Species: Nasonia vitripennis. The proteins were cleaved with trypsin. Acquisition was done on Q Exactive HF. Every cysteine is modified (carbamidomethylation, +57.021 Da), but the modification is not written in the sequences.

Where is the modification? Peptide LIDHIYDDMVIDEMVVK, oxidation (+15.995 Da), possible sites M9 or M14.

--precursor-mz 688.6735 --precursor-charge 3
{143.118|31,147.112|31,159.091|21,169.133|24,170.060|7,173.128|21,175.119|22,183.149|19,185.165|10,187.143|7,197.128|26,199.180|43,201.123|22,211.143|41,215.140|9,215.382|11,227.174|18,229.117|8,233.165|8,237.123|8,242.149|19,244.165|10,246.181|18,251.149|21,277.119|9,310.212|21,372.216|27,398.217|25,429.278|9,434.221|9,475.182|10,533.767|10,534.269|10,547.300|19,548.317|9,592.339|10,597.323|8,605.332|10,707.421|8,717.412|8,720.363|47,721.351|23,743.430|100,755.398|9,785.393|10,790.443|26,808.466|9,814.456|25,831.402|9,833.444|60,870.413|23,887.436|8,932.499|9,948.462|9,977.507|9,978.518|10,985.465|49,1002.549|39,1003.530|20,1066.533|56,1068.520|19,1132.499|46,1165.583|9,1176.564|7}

The site of modification is M9; the peptide is LIDHIYDDM[Oxidation]VIDEMVVK. What is seen for y6 at 720.363, y7 at 833.444 and b9 at 1132.499 fits M9 and does not fit M14.

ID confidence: 0.99
Annotated peaks:
147.11	y1
173.13	y3^2
199.18	a2
227.17	b2
246.18	y2
475.18	int. DEMV
592.34	b5
605.33	y5
720.36	y6
721.35	b12-H2O^2
755.40	b6
833.44	y7
932.50	y8
985.47	b8
1132.50	b9
1176.56	y10-H2O